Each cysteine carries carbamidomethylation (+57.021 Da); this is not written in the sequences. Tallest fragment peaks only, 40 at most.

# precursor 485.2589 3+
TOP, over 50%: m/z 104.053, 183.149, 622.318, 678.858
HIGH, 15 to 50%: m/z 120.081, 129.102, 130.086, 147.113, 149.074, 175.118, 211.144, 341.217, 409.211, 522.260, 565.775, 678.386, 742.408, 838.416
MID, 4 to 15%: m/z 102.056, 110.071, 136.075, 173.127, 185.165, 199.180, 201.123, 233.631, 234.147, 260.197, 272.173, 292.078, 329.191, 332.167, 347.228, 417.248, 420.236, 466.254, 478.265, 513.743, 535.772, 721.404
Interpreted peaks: y1 +R = 175.118 | y3 +IE = 417.248 | y6++ +ERD = 409.211 | y8++ +PE = 522.260 | y9++ +S = 565.775 | y10++ +L = 622.318 | y11++ +L = 678.858 | b2 +PL = 211.144 | y8-NH3++ = 513.743 | a2 = 183.149 | internal LS-CO = 173.127 | internal LS = 201.123 | immonium E = 102.056
Peptide: PLLSPEERDIER - high
PTMs: none; Molecular formula: C62H104N18O22; Theoretical neutral mass: 1452.7573 Da; Explained intensity: 46%; Cleavages seen: 7 of 11; From protein: Rho GTPase-activating protein 29 (ARHGAP29, Q52LW3); Neutral mass: 1452.755 Da; Order not fixed by the main ion series: P5-E6, E7-D9, I10-E11

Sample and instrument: The sample was taken from Homo sapiens. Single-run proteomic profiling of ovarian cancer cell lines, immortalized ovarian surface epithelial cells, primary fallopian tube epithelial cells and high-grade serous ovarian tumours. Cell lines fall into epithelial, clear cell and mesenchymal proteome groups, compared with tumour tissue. Sample details: material: cell line; strain: TYKNUCP. Cleaved with trypsin. Fragment ions were generated by HCD.